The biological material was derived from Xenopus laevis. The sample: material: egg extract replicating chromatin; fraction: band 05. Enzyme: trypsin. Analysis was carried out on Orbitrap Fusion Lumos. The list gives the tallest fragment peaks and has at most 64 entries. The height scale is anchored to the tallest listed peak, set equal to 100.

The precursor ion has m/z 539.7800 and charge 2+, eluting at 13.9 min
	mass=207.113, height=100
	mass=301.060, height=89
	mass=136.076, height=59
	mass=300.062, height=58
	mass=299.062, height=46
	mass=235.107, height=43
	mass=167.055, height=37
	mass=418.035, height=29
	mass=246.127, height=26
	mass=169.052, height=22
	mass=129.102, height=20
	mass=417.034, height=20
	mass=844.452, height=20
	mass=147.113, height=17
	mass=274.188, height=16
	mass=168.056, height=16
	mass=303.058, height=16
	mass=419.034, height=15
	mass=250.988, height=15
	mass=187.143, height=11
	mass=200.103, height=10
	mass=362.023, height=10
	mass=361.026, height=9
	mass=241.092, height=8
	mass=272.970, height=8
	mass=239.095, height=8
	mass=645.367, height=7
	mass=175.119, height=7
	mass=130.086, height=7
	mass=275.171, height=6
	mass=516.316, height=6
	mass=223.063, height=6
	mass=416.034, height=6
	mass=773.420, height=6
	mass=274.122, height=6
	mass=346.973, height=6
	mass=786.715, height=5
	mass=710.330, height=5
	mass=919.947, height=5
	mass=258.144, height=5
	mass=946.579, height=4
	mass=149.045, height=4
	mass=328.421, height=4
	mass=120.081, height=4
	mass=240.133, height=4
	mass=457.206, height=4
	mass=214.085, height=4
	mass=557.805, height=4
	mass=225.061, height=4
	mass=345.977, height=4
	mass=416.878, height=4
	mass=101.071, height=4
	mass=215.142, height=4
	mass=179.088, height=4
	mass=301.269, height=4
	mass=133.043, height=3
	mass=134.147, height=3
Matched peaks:
- y1, 147.11
- y2, 275.17
- y4, 516.32
- y5, 645.37
- y6, 773.42
- y7, 844.45
- b2, 235.11
- y1-H2O, 129.10
- y1-NH3, 130.09
- y2-NH3, 258.14
- a2, 207.11
- int AQEQ, 457.21
- imm. Q, 101.07
- imm. Y, 136.08
Possible identities:
1) AYAQEQLQK (near certain, 99%)
Elemental formula: C47H75N13O16
Calculated monoisotopic mass: 1077.5455 Da
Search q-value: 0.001
Observed mass: 1077.545 Da